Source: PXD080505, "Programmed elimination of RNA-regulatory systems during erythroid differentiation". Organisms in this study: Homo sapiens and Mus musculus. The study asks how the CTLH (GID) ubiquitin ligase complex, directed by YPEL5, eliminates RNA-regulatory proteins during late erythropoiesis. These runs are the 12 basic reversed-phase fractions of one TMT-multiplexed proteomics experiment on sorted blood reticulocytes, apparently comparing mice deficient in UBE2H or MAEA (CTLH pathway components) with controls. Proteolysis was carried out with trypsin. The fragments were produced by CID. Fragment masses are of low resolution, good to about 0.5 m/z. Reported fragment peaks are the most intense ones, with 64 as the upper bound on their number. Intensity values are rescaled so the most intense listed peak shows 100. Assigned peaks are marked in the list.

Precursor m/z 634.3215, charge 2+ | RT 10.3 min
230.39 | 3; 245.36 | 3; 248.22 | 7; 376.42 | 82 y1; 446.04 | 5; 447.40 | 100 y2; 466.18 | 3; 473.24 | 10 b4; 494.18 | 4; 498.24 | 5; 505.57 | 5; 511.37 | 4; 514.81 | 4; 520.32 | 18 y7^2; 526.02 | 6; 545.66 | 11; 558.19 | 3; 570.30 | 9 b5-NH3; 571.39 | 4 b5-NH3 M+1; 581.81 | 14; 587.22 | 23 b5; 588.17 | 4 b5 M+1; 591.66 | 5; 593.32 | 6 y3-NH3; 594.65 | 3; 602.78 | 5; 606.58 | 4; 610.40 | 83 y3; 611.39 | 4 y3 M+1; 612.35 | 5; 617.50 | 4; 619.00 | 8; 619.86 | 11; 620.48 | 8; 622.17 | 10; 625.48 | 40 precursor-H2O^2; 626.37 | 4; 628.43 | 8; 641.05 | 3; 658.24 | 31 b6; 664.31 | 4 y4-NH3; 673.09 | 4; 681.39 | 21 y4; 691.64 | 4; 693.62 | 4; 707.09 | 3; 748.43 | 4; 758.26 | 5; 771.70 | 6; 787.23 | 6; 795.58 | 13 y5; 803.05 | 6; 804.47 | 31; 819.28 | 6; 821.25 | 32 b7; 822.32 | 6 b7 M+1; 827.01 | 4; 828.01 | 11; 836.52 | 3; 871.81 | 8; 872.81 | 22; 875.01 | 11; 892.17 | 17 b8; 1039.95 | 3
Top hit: DIDENAYAK[TMT6plex]
Probability correct: 99%
Modified residues: a TMT 6/10/11-plex tag on K9
Chemical formula: C52[13C]4H87N12[15N]O20
Calculated monoisotopic mass: 1266.6295 Da
Matched intensity: 63%
Cleavages seen: 6 of 8
Measured neutral mass: 1266.628 Da
Order not shown by the fragments: D1-I2, D3-E4